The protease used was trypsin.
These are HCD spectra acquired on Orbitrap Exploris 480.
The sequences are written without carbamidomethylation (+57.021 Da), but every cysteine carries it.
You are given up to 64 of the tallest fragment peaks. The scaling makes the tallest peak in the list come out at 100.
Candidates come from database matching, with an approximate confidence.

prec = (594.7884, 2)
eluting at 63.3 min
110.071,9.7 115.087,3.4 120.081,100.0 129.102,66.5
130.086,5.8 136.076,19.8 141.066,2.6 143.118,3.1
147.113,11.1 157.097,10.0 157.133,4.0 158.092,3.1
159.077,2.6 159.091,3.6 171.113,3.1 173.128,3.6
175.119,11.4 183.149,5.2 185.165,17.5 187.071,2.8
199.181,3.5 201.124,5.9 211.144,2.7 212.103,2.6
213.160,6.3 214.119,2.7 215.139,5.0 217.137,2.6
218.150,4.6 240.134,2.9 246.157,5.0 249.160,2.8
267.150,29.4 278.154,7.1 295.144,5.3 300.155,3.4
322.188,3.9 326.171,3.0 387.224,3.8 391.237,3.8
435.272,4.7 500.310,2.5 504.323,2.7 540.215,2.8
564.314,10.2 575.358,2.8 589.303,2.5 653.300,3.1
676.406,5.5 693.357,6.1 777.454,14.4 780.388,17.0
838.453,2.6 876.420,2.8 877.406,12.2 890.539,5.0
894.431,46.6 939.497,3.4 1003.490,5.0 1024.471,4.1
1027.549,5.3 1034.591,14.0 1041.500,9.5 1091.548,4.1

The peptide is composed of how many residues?
Peptide length = 9 residues.

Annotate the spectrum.
175.12: y1 +R
322.19: y2 +F
435.27: y3 +L
564.31: y4 +E
693.36: y5 +E
780.39: y6 +S
894.43: y7 +N
1041.50: y8 +F
295.14: b2 +FF
158.09: y1-NH3
876.42: y7-H2O
877.41: y7-NH3
1024.47: y8-NH3
267.15: a2
120.08: immonium F

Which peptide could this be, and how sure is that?
FFNSEELFR (high)

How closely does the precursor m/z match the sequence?
The calculated m/z equals 594.7878; accordingly, the error equals +0.9 ppm.

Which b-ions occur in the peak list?
b2.

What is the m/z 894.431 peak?
Assignment for m/z 894.431: y7, i.e. the last 7 residues (NSEELFR), charge 1+.

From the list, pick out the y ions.
y1, y2, y3, y4, y5, y6, y7 and y8.